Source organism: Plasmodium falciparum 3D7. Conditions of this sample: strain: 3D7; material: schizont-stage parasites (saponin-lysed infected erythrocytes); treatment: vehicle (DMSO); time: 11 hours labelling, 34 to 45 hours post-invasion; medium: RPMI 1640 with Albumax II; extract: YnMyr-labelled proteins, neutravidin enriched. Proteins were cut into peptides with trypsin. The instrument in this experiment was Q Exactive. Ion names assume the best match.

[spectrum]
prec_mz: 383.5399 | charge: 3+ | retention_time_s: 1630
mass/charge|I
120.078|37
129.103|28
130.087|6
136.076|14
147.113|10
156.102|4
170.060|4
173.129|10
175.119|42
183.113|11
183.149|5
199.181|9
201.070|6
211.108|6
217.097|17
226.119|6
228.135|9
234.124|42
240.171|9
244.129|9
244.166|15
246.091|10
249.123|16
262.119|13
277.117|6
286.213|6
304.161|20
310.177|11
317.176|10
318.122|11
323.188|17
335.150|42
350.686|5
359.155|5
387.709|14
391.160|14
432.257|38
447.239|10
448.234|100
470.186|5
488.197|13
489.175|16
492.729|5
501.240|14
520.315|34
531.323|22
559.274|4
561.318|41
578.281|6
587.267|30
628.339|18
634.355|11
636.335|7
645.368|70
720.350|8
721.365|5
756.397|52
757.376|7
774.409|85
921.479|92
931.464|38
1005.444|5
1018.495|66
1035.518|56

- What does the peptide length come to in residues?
  Residue count: 9.

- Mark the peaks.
  175.119 is y1; 211.108 is b2-NH3; 228.135 is b2; 234.124 is internal-NF-CO; 249.123 is internal-FE-CO; 262.119 is internal-NF; 277.117 is internal-FE; 304.161 is y2; 323.188 is y5 2+; 387.709 is y6 2+; 391.160 is internal-NFE; 432.257 is y3; 531.323 is y4; 628.339 is y5-NH3; 645.368 is y5; 756.397 is y6-H2O; 757.376 is y6-NH3; 774.409 is y6; 921.479 is y7; 1018.495 is y8-NH3; 1035.518 is y8

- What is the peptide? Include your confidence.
  INFENVKER
Probability: 99%
Lower-ranked matches: -

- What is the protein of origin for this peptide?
  Uncharacterized protein (PF3D7_0822900, Q8IB63), residues 801 to 809.

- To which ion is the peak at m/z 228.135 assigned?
  The peak at m/z 228.135 is assigned to b2, which represents the first 2 residues (IN), charge 1+.